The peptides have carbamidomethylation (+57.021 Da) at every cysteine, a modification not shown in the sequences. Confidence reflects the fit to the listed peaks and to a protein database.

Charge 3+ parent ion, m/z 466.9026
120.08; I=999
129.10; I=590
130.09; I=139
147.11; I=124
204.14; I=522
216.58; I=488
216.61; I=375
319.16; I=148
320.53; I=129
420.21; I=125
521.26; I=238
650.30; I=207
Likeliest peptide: LKAGMTFETTDGK
Estimated probability: 0.99
Alternatives: -
Matched intensity: 76% | Bonds covered: 6 of 12 | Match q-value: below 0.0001 | Protein: Elongation factor P (efp, Q8DSE7) | Precursor neutral mass: 1397.686 Da | Order not shown by the fragments: L1-F7
Fragment matches:
120.08; I=999 imm F
129.10; I=590 y1-H2O
130.09; I=139 y1-NH3
147.11; I=124 y1
204.14; I=522 y2
216.58; I=488 none
216.61; I=375 none
319.16; I=148 y3
320.53; I=129 none
420.21; I=125 y4
521.26; I=238 y5
650.30; I=207 y6

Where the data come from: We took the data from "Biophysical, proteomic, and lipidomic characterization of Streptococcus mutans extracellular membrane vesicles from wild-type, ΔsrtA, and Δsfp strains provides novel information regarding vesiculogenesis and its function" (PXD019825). organism=Streptococcus mutans serotype C. Sample conditions: material: cytoplasmic membrane; medium: Terleckyj defined medium; genotype: srtA deletion. Digest: trypsin. MS/MS acquired on Q Exactive HF.